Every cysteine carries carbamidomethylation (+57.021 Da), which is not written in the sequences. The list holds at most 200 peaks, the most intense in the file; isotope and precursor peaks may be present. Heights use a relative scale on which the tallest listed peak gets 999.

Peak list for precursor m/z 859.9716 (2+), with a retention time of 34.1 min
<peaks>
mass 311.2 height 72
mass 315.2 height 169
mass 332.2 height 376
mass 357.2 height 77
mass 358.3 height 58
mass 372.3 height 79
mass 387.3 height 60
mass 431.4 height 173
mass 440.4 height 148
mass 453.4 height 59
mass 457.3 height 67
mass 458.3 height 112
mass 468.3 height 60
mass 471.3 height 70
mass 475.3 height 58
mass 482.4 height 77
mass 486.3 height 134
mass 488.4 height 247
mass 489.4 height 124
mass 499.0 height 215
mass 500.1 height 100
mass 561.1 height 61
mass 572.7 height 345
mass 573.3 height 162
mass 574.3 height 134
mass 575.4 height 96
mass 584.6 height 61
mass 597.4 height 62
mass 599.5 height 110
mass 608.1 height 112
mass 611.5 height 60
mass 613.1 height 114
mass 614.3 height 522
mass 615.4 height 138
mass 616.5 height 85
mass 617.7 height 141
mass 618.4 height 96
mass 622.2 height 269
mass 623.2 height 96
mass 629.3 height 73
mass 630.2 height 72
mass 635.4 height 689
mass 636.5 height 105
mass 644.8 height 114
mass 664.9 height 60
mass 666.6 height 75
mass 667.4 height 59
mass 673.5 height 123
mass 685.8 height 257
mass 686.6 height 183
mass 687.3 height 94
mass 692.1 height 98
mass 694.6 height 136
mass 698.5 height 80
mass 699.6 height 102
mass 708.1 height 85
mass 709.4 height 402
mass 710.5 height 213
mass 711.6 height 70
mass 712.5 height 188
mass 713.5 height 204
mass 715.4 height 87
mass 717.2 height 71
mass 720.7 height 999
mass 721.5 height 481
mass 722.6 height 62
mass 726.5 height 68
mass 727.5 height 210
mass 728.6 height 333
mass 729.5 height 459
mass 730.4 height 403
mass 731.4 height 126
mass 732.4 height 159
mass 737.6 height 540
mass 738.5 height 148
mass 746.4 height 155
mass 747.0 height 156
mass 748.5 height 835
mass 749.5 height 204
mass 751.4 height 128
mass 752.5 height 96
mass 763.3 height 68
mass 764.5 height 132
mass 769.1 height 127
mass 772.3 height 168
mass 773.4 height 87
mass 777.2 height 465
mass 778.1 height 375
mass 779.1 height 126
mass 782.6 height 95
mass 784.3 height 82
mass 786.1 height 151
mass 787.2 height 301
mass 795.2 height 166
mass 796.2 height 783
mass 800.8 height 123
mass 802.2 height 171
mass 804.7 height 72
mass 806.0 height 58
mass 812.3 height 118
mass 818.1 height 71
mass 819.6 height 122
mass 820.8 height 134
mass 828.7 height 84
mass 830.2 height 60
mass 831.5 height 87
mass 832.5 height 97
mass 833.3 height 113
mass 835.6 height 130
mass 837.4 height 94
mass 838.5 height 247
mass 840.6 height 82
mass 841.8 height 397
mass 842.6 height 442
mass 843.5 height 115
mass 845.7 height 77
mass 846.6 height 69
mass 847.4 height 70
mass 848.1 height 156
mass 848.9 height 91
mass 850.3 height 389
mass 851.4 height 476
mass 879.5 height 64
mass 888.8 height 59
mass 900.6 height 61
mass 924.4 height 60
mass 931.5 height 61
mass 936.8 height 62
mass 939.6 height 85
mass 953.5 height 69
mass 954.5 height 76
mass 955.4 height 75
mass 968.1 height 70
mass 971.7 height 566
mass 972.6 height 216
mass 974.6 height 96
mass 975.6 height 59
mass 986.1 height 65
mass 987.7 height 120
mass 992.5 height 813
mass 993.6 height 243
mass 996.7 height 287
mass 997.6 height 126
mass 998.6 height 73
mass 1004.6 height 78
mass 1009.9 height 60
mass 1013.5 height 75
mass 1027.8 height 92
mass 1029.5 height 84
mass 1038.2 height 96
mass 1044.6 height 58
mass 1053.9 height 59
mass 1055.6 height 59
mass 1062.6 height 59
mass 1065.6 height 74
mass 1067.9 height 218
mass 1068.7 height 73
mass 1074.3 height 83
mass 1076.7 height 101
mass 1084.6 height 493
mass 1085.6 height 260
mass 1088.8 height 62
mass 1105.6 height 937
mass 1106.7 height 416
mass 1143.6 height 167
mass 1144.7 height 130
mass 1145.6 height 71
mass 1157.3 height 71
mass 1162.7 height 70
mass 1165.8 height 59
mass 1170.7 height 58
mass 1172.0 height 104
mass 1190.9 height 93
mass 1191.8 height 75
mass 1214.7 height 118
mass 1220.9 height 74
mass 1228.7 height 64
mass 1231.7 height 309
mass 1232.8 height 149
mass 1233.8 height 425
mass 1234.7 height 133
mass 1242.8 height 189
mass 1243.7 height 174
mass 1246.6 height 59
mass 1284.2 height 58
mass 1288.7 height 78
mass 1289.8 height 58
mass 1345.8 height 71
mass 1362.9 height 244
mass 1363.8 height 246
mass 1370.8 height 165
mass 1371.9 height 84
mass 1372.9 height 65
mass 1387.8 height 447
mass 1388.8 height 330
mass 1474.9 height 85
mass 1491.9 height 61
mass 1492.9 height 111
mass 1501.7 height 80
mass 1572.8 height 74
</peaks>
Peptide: KVEEKLEDIFGVNAK
Estimated confidence: 99%
Molecular formula: C77H127N19O25 | Calculated mass: 1717.9251 Da | Mass error: +2.1 ppm | Matched intensity: 37% | Bonds covered: 11 of 14 | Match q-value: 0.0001 | Protein match: Methyltransferase (Tb11.02.2710, Q385R2) | Residues: 955-969 | Protein's organism: Trypanosoma brucei | Measured neutral mass: 1717.929 Da | Order not fixed by the main ion series: E7-D8, N13-K15
Peak assignments:
- 1105.6: y10
- 748.5: y7
- 992.5: y9
- 796.2: y14^2+
- 635.4: y6
- 971.7: b8
- 614.3: b5
- 1084.6: b9
- 1387.8: b12
- 1233.8: y11
- 1106.7: y10 isotope
- 709.4: b6-18
- 332.2: y3
- 1388.8: b12 isotope
- 1231.7: b10
- 787.2: b14^2+ or y14-18^2+
- 1085.6: b9 isotope
- 838.5: b7-18
- 1363.8: y12 isotope
- 1362.9: y12
- 993.6: y9 isotope
- 972.6: b8 isotope
- 727.5: b6
- 749.5: y7 isotope
- 431.4: y4
- 315.2: y3-17
- 746.4: y13^2+
- 1232.8: b10 isotope
- 615.4: b5 isotope
- 486.3: b4
- 1234.7: y11 isotope
- 458.3: a4
- 636.5: y6 isotope
- 1288.7: b11
- 357.2: b3
- 954.5: b8-17
- 1345.8: y12-17
- 471.3: y5-17
- 953.5: b8-18
- 597.4: b5-17
- 1491.9: y13
- 468.3: b4-18
- 1289.8: b11 isotope

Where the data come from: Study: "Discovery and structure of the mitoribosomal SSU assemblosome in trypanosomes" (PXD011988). Species sampled: Trypanosoma brucei brucei TREU927. Sample conditions: strain: TREU927; material: affinity-purified mitoribosomal small subunit assembly intermediate. The protease used was trypsin. Measurements were performed with LTQ Orbitrap Elite as the instrument. MS2 resolution: low (0.5 m/z tolerance).